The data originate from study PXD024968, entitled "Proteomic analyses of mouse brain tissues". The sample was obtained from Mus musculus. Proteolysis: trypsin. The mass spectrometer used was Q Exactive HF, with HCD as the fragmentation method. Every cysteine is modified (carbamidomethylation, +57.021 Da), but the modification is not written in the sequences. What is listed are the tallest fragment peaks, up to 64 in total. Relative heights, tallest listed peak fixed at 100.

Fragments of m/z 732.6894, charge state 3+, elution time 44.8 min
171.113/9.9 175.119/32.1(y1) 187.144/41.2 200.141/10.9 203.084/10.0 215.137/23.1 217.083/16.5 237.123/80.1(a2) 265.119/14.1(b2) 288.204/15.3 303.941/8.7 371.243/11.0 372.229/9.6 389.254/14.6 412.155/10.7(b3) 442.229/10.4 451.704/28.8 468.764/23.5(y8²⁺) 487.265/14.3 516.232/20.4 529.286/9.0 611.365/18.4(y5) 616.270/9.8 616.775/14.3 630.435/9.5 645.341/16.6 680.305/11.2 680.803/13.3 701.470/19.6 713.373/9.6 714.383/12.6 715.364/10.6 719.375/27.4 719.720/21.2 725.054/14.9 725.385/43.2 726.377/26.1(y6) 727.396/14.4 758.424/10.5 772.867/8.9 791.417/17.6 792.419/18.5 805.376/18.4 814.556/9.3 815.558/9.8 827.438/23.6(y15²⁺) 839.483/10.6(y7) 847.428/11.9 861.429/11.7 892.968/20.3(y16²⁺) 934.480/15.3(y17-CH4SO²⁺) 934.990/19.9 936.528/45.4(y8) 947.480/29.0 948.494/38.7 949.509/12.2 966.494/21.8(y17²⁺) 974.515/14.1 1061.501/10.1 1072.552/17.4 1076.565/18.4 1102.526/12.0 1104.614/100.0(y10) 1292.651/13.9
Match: TYM[Oxidation]MSNGYKPAPLDLSHVR
Posterior probability: 98%
PTMs: oxidation on M3
Molecular formula: C96H150N26O29S2
Calculated mass: 2195.0503 Da
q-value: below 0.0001
Protein: Ryanodine receptor 1 (Ryr1, E9PZQ0)
Protein positions: 959-977
Measured neutral mass: 2195.046 Da
Order taken from the database: T1-Y2, S5-K9, P10-A11, L15-V18